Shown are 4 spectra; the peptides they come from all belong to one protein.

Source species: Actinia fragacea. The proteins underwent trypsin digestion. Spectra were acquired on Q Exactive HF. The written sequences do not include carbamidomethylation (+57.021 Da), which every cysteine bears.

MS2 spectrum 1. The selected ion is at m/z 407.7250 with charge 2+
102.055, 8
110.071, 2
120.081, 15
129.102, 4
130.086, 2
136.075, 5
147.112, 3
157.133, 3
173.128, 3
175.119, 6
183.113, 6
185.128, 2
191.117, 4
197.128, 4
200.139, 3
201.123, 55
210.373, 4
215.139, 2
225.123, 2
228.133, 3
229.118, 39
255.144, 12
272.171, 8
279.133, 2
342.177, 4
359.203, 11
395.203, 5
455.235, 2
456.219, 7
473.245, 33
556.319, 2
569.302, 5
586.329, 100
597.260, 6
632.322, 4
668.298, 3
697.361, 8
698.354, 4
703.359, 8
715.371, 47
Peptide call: VELNSPR, 99%
Peak annotations:
ion	m/z
y1	175.119
y2	272.171
y3	359.203
y4	473.245
y5	586.329
y6	715.371
b2	229.118
y2-NH3	255.144
y3-NH3	342.177
y4-H2O	455.235
y4-NH3	456.219
y5-NH3	569.302
y6-H2O	697.361
a2	201.123
internal LN-CO	200.139
internal LN	228.133
imm(E)	102.055

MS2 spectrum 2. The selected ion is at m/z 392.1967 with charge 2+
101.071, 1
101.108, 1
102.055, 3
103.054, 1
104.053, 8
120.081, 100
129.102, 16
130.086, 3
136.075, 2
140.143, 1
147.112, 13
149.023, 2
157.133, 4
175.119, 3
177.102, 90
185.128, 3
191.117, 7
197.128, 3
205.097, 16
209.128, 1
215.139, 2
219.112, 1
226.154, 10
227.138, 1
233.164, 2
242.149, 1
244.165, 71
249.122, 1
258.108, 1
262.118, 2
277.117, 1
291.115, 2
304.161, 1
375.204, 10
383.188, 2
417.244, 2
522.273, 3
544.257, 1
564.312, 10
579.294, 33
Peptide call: GFGFMPK, 99%
Peak annotations:
ion	m/z
y1	147.112
y2	244.165
y3	375.204
y4	522.273
y5	579.294
b2	205.097
b3	262.118
y1-H2O	129.102
y1-NH3	130.086
y2-H2O	226.154
y2-NH3	227.138
a2	177.102
parent-H2O^2	383.188
imm(K)	101.108
imm(M)	104.053
imm(F)	120.081

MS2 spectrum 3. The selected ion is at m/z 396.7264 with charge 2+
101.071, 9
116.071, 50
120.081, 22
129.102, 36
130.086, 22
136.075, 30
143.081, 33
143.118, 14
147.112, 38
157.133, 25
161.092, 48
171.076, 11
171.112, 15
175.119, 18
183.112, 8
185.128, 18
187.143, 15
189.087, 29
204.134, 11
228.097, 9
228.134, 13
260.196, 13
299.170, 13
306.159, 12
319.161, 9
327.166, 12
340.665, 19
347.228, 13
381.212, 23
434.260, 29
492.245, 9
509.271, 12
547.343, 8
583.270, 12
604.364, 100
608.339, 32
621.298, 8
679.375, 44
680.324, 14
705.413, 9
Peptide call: STGLSSLK, 99%
Peak annotations:
ion	m/z
y1	147.112
y2	260.196
y3	347.228
y4	434.260
y5	547.343
y6	604.364
y7	705.413
b2	189.087
y1-H2O	129.102
y1-NH3	130.086
b2-H2O	171.076
b3-H2O	228.097
a2	161.092

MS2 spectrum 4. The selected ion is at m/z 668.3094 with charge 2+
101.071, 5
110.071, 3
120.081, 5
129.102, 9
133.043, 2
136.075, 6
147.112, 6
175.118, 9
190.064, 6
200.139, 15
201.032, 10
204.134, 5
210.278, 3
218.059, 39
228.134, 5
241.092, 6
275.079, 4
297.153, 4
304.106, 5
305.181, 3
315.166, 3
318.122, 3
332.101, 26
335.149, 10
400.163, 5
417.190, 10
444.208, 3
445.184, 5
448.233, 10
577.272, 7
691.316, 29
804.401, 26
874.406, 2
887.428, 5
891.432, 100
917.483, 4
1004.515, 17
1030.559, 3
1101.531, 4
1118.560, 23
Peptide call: GCNISINEICR, 99%
Peak annotations:
ion	m/z
y1	175.118
y2	335.149
y3	448.233
y4	577.272
y5	691.316
y6	804.401
y7	891.432
y8	1004.515
y9	1118.560
b2	218.059
b3	332.101
b4	445.184
y2-NH3	318.122
y7-NH3	874.406
y9-NH3	1101.531
a2	190.064
a3	304.106
a4	417.190
internal NI-CO	200.139
internal NI	228.134
internal CN	275.079
internal NIS-H2O	297.153
internal NIS	315.166
internal SINE	444.208
imm(C(cam))	133.043

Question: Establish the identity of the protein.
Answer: Coronin (LOC116293970, A0A6P8HXL0, Actinia tenebrosa).

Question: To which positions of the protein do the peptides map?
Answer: VELNSPR (69-75), GFGFMPK (313-319), GCNISINEICR (321-331), STGLSSLK (405-412).

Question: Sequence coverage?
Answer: Coverage = 33/484 residues = 7%.